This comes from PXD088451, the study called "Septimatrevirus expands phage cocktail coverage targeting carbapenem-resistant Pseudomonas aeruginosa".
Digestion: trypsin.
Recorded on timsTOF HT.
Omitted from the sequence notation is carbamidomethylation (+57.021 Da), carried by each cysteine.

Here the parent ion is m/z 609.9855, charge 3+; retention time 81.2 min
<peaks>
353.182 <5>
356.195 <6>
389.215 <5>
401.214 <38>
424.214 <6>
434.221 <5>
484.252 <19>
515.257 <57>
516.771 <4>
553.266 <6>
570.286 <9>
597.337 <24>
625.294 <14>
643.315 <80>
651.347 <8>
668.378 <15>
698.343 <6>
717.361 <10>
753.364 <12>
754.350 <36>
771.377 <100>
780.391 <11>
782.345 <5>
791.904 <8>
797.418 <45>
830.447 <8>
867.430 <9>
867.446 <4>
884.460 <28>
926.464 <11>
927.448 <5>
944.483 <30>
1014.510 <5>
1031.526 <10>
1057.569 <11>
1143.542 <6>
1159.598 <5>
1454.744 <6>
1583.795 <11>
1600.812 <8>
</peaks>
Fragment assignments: 401.214: y3 +PER, 515.257: y4 +N, 643.315: y5 +Q, 771.377: y6 +Q, 884.460: y7 +L, 1031.526: y8 +F, 1600.812: y13, 356.195: b3 +NIQ, 484.252: b4 +Q, 597.337: b5 +L, 668.378: b6 +A, 797.418: b7 +E, 944.483: b8 +F, 1057.569: b9 +L, 753.364: y6-18, 754.350: y6-17, 867.430: y7-17, 434.221: y7-17^2, 1014.510: y8-17, 1143.542: y9-17, 1454.744: y12-18, 1583.795: y13-17, 791.904: y13-18^2, 651.347: b6-17, 780.391: b7-17
Likeliest peptide: NIQQLAEFLQQNPER
How sure: very high
Chemical formula: C79H126N24O26
Error: +3.9 ppm
Intensity explained: 85%
Backbone bonds with an ion: 11 of 14
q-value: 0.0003